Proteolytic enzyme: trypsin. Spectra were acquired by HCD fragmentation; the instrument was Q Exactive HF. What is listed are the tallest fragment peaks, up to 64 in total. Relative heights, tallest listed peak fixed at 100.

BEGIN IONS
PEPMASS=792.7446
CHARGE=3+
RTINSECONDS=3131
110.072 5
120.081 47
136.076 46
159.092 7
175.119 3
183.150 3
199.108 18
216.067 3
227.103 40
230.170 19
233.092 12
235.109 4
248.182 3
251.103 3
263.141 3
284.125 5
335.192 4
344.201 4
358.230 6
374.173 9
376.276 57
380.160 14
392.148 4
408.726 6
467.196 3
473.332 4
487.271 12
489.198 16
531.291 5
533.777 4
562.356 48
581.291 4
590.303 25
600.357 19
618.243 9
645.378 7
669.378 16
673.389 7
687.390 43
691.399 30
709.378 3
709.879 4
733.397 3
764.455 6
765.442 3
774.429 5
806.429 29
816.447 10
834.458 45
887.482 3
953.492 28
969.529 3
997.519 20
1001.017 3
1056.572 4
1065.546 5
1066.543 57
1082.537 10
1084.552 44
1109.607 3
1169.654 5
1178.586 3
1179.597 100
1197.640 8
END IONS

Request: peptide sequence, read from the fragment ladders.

The precursor's neutral mass is 2375.212 Da, given m/z 792.7446 and charge 3+.

y series, read from the C-terminus, beginning at water plus a proton (19.018):
y1 376.276: +357.258 = K(+229.16)
y2 562.356: +186.080 = W
y3 691.399: +129.043 = E
y4 806.429: +115.030 = D
y5 953.492: +147.063 = F
y6 1082.537: +129.045 = E
y7 1179.597: +97.060 = P
Remaining mass between the last y ion and MH+: 1196.62 = a gap (residues unknown)

b-ion ladder, read starting at the N-terminus, from a single proton (1.007):
b1 358.230: +357.223 = Q with the terminal +229.16
b2 487.271: +129.041 = E
b3 600.357: +113.086 = L/I
b4 687.390: +87.033 = S
b5 834.458: +147.068 = F
b6 997.519: +163.061 = Y
b7 1084.552: +87.033 = S
b8 1197.640: +113.088 = L/I

Peptide: (tmt)-QELSFYSIPEFDEWK(tmt) | calculated mass: 2375.209 Da. The masses do not tell L from I, so that choice is not read from the ladders.

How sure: high
Fragment annotation: 120.081 -> Imm-F, 136.076 -> Imm-Y, 159.092 -> Imm-W, 199.108 -> internal-PE-CO, 227.103 -> internal-PE, 230.170 -> cleaved tag, 233.092 -> internal-YS-H2O, 235.109 -> internal-SF, 251.103 -> internal-YS, 358.230 -> b1+, 374.173 -> internal-PEF, 376.276 -> y1+, 392.148 -> internal-EFD, 487.271 -> b2+, 489.198 -> internal-PEFD, 562.356 -> y2+, 581.291 -> y7-H2O++, 590.303 -> y7++, 600.357 -> b3+, 618.243 -> internal-PEFDE, 669.378 -> b4-H2O+, 673.389 -> y3-H2O+, 687.390 -> b4+, 691.399 -> y3+, 806.429 -> y4+, 816.447 -> b5-H2O+, 834.458 -> b5+, 953.492 -> y5+, 969.529 -> a6+, 997.519 -> b6+, 1066.543 -> b7-H2O+, 1082.537 -> y6+, 1084.552 -> b7+, 1179.597 -> y7+, 1197.640 -> b8+